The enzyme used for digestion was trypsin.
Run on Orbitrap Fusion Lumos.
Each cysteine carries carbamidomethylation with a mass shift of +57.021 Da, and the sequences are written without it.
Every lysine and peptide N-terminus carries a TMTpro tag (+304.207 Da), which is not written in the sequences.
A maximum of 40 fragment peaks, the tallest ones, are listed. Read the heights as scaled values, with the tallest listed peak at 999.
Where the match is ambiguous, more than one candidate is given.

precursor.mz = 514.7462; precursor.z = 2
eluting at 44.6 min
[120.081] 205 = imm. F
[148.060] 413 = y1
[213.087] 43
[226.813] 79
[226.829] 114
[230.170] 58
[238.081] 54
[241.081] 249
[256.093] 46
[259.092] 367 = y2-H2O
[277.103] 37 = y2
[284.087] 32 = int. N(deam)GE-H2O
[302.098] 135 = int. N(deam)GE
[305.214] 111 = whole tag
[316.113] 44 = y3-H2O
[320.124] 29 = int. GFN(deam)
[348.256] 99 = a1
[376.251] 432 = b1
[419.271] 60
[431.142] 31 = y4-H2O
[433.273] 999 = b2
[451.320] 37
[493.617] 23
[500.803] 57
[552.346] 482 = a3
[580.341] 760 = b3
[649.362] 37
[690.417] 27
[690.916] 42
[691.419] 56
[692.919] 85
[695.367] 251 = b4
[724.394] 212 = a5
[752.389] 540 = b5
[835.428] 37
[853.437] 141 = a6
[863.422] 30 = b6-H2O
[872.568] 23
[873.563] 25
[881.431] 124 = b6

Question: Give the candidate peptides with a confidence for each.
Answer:
- AGFN(deam)GEE 0.99

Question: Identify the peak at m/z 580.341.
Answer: Peak at m/z 580.341, assigned b3: the first 3 residues (AGF), charge 1+.

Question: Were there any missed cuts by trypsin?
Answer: Missed cleavages: none.